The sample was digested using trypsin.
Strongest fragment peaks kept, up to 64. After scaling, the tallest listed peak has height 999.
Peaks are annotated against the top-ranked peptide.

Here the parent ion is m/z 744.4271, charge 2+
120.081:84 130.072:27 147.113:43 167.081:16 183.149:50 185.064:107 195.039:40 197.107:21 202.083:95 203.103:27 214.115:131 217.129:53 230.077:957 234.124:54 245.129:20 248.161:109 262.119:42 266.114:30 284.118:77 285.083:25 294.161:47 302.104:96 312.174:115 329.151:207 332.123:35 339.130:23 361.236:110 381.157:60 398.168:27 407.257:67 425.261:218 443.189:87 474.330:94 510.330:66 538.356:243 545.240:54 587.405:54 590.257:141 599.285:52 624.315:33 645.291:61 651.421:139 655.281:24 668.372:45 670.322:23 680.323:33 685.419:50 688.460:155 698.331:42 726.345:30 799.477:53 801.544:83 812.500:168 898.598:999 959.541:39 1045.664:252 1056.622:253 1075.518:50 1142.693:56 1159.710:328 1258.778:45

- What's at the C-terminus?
  Lysine (K)

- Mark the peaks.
  120.081 Imm-F, 147.113 y(1)+, 202.083 a(2)+, 230.077 b(2)+, 234.124 internal-NF-CO, 245.129 internal-FP, 248.161 y(2)+, 262.119 internal-NF, 443.189 b(4)+, 474.330 y(4)+, 590.257 b(5)+, 688.460 y(6)+, 801.544 y(7)+, 898.598 y(8)+, 1045.664 y(9)+, 1142.693 y(10)-NH3+, 1159.710 y(10)+, 1258.778 y(11)+

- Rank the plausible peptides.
  DNVNFPITLIITK [almost certain, 99%]

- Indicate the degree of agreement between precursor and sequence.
  From the calculated m/z, 744.4270, an error of +0.1 ppm follows.

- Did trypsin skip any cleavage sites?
  Zero.

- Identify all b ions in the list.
  b2, b4 and b5.